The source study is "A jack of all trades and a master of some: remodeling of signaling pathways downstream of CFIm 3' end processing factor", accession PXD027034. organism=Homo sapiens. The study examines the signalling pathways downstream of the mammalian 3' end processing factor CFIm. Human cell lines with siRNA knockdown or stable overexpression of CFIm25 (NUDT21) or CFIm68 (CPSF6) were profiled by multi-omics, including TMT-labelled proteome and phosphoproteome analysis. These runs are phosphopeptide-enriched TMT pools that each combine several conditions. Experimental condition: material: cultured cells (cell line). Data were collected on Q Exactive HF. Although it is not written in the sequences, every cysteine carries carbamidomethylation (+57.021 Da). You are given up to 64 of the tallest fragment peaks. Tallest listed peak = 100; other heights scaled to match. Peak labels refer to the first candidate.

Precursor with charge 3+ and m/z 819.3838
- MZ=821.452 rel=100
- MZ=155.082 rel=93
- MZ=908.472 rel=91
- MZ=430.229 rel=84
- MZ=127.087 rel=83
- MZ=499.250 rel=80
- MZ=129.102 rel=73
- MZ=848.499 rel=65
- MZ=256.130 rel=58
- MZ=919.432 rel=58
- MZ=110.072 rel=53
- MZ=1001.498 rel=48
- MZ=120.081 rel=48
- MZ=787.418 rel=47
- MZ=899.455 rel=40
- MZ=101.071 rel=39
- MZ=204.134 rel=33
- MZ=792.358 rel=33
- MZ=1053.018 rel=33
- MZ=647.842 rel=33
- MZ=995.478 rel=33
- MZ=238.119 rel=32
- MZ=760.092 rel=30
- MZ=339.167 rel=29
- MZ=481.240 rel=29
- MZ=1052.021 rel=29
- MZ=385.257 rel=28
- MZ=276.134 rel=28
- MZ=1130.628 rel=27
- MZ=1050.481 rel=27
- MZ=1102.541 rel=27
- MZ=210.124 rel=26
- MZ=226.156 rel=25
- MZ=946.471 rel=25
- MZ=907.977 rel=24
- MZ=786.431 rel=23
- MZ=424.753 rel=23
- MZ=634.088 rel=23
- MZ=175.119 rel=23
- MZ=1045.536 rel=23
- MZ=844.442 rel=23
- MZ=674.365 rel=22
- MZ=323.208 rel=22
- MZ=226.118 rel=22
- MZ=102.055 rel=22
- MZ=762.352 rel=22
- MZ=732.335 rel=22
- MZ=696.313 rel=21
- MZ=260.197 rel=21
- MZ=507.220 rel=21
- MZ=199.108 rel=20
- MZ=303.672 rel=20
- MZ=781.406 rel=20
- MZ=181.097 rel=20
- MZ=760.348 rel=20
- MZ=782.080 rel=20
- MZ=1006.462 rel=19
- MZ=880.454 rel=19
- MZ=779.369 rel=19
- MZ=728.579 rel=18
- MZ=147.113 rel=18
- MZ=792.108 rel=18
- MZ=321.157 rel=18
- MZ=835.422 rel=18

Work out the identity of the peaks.
y1 +K (147.113) | y2 +G (204.134) | y4 +PE (430.229) | y8 (919.432) | y9 +S (1006.462) | y14^2+ (779.369) | y20^2+ (1050.481) | b2 +GP (155.082) | b3 +T (256.130) | y1-H2O (129.102) | y5-H3PO4 (499.250) | y8-H3PO4 (821.452) | y10-H3PO4 (1045.536) | y16-H3PO4^2+ (844.442) | y20-H3PO4^2+ (1001.498) | y21-H3PO4^2+ (1052.021) | y22-H3PO4^2+ (1102.541) | b3-H2O (238.119) | b4-H2O (339.167) | b16-H2O^2+ (760.348) | a2 (127.087) | int PT-H2O (181.097) | int PT (199.108) | int PK (226.156) | int PPK (323.208) | immonium E (102.055) | immonium H (110.072)

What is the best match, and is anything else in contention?
GPTTGEGALDLSDVHSPPKS(ph)PEGK
Posterior probability: 99%

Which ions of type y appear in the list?
y1, y2, y4, y8, y9, y14 and y20.

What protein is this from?
Centrosomal protein 43 (CEP43, O95684), residues 141 to 164.

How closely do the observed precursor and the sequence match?
Error in ppm: +1.1 (calculated m/z 819.3829).

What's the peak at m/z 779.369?
Peak at m/z 779.369, assigned y14^2+: the last 14 residues (LSDVHSPPKSPEGK), charge 2+.